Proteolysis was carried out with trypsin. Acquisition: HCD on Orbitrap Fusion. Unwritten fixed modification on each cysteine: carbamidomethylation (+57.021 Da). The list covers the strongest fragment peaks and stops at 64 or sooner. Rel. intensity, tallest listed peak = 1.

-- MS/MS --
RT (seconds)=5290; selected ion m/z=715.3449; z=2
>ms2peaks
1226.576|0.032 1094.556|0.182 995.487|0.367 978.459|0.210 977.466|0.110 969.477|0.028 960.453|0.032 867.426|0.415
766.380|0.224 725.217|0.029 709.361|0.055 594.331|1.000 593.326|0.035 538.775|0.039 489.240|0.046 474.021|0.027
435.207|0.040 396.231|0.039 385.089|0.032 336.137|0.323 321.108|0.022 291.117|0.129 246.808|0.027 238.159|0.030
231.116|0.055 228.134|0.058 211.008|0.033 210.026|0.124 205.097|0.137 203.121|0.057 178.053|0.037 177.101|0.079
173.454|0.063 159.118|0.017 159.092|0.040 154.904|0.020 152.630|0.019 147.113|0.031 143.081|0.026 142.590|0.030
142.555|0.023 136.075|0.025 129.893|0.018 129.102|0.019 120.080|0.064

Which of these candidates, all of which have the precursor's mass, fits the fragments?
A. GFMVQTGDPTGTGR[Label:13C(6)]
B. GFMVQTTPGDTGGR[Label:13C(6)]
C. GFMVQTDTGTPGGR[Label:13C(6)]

A (GFMVQTGDPTGTGR[Label:13C(6)]).

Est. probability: 99%
Peak identities: 120.08 imm(F), 177.10 a2, 203.12 int. MV-CO, 205.10 b2, 228.13 int. VQ, 231.12 int. MV, 238.16 y2, 336.14 b3, 396.23 y4, 435.21 b4, 489.24 y10-H2O^2+, 538.78 y11-H2O^2+, 594.33 y6, 709.36 y7, 766.38 y8, 867.43 y9, 978.46 y10-NH3, 995.49 y10, 1094.56 y11